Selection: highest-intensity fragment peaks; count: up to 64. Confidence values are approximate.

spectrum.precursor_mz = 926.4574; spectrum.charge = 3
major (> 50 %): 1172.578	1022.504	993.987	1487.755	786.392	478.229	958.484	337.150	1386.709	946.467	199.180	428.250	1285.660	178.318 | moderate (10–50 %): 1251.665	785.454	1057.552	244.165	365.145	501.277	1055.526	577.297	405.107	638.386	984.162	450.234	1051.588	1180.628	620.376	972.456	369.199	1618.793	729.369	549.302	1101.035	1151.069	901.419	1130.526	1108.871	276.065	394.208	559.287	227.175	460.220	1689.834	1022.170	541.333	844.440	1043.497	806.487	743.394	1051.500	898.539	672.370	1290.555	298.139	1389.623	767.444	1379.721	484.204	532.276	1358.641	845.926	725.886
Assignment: SGGYLVVDPAEAMTTIDVNTGAFVGHR [0.99]
Elemental formula: C121H189N33O40S; Precursor error: +0.5 ppm; Explained intensity: 42%; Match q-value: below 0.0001; Observed mass: 2776.350 Da; Residues whose order the peaks leave open: S1-Y4, P9-E11, G21-V24, G25-R27
Explained peaks:
m/z 1172.578: y11
m/z 993.987: y19++
m/z 1487.755: y14
m/z 478.229: b5
m/z 958.484: y9
m/z 337.150: a4
m/z 1386.709: y13
m/z 1285.660: y12
m/z 1057.552: y10
m/z 365.145: b4
m/z 577.297: b6
m/z 450.234: a5
m/z 369.199: y3
m/z 1618.793: y15
m/z 549.302: a6
m/z 1101.035: y21++
m/z 559.287: b6-H2O
m/z 460.220: b5-H2O
m/z 1689.834: y16
m/z 844.440: y8
m/z 743.394: y7
m/z 1051.500: y20++
m/z 298.139: int(PAE)

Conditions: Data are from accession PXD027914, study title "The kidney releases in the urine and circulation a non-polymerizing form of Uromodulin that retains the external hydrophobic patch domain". Sample conditions: organism: Homo sapiens; method: Orbitrap Fusion Lumos, trypsin digest, EThcD. The protein sample was treated with trypsin for digestion. The method of fragmentation was HCD.